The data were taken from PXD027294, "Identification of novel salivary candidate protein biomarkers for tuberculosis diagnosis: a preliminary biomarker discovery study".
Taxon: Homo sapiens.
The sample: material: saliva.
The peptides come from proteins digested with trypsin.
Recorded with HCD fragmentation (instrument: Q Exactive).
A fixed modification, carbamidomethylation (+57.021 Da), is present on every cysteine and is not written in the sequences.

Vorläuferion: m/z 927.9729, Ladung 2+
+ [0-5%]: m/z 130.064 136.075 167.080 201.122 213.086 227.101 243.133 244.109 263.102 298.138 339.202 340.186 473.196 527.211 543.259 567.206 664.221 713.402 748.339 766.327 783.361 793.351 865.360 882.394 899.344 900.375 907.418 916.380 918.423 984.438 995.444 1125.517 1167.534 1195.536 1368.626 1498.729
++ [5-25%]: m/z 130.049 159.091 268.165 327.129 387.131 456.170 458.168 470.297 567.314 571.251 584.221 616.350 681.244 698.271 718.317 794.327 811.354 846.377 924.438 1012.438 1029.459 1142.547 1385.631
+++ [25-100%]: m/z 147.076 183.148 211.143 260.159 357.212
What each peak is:
y1 +Q 147.08
y2 +L 260.16
y3 +P 357.21
y4 +L 470.30
y6 +WG 713.40
b8 916.38
b9 +I 1029.46
b10 +L 1142.55
b12 +WG 1385.63
b13 +L 1498.73
y1-17 130.05
y2-17 243.13
y3-18 339.20
y3-17 340.19
b8-17 899.34
b9-17 1012.44
b10-17 1125.52
b12-17 1368.63
internal LP-28 183.15
internal LP 211.14
internal PD 213.09
internal WG 244.11
internal GLP 268.17
internal PDN 327.13
internal PDNE 456.17
internal PDNEQN 698.27
Imm-W 159.09
ID: FAPDNEQNILWGLPLQ [probable]
Chemical formula: C86H127N21O25
Error: +0.0 ppm
Share of listed intensity explained: 66%
Cleavages seen: 7 of 15
Protein's organism: Homo sapiens
Observed mass: 1853.931 Da
Cleavage: one end was not made by the enzyme
Order taken from the database: F1-N8, W11-G12